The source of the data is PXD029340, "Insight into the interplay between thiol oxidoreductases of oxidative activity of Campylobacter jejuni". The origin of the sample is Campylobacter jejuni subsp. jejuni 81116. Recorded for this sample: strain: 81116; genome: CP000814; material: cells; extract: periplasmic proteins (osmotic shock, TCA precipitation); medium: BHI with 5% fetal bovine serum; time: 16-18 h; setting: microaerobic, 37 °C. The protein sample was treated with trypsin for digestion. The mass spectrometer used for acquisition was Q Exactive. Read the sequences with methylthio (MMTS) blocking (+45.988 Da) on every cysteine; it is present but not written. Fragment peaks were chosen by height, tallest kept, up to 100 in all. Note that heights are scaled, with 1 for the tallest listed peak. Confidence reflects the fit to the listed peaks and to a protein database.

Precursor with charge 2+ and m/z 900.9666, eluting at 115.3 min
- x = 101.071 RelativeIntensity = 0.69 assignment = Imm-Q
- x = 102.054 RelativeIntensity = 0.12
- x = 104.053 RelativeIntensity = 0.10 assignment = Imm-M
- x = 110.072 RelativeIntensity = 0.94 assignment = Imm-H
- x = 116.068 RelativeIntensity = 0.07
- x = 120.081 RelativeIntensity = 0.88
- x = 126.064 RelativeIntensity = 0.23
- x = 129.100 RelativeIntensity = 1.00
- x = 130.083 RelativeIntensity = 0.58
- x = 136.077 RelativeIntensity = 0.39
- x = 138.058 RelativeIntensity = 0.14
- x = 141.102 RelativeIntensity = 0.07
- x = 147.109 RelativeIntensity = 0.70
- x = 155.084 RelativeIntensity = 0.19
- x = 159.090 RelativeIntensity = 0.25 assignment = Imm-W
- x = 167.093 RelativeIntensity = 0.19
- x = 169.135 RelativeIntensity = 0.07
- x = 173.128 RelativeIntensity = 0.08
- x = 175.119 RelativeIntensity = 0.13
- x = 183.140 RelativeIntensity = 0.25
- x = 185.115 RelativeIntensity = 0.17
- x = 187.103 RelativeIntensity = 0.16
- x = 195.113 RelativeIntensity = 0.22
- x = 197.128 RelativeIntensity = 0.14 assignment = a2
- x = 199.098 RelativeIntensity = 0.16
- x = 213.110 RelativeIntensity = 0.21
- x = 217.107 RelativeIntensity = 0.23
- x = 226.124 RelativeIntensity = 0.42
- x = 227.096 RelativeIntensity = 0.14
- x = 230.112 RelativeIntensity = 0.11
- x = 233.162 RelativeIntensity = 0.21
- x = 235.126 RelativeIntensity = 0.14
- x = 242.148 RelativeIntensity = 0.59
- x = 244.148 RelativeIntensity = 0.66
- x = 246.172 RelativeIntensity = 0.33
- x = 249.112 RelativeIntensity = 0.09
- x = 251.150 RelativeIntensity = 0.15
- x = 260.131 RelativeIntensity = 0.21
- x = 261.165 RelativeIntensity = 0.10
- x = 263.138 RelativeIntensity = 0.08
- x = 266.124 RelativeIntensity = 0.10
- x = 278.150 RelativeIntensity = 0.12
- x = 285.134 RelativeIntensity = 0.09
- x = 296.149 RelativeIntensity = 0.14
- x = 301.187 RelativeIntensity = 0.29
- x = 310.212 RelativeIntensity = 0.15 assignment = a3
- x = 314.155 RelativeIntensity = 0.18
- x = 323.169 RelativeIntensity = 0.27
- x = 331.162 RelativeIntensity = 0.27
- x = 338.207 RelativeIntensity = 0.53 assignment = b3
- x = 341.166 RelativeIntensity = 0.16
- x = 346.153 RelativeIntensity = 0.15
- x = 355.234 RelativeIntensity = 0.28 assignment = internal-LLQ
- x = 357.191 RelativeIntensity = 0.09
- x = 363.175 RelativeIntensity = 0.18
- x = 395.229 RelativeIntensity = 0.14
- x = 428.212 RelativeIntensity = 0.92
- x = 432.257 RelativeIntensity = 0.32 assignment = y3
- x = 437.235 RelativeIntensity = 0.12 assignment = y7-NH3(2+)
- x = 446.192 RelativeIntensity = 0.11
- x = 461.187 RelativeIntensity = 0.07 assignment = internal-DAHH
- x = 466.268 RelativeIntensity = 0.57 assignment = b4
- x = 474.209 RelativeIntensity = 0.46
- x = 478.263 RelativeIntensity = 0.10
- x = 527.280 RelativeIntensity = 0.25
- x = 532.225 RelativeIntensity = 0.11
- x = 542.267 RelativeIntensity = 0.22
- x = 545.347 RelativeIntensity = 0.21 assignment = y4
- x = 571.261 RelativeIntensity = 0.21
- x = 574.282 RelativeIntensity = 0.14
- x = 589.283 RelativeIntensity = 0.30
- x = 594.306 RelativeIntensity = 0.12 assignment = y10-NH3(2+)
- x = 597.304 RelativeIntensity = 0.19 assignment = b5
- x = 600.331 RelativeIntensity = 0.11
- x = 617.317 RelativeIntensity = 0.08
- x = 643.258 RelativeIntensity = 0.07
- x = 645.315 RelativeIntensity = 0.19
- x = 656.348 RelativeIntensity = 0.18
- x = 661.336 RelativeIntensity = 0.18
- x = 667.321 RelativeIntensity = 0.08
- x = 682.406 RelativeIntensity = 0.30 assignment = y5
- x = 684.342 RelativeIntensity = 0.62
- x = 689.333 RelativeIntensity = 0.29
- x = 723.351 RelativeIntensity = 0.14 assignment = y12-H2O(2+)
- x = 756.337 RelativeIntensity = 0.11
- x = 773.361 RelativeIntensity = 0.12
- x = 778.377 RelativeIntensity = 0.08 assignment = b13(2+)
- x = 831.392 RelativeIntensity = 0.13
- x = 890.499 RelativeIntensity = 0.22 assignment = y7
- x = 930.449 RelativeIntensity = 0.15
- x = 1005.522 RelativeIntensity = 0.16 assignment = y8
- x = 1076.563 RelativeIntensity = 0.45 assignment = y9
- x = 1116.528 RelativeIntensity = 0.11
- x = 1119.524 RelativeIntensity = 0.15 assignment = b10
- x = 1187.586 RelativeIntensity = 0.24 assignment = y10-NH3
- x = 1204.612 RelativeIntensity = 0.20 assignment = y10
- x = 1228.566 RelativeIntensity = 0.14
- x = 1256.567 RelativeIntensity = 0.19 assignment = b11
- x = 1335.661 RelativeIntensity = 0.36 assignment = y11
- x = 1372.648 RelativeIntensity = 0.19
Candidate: [Gln->pyro-Glu]-QLLQMQADAHHLWVK
Chance of being right: 99%
Modified residues: cyclisation to pyroglutamate on the N-terminus | Molecular formula: C82H125N23O21S | Theoretical neutral mass: 1799.9141 Da | Precursor error: +2.5 ppm | Matched intensity: 29% | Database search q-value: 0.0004 | Source protein: DNA protection during starvation protein (dps, Q0P891) | Location: 6-20 | Organism: Campylobacter jejuni | Measured neutral mass: 1799.919 Da | Order not shown by the fragments: Q1-L3, A9-H10, V14-K15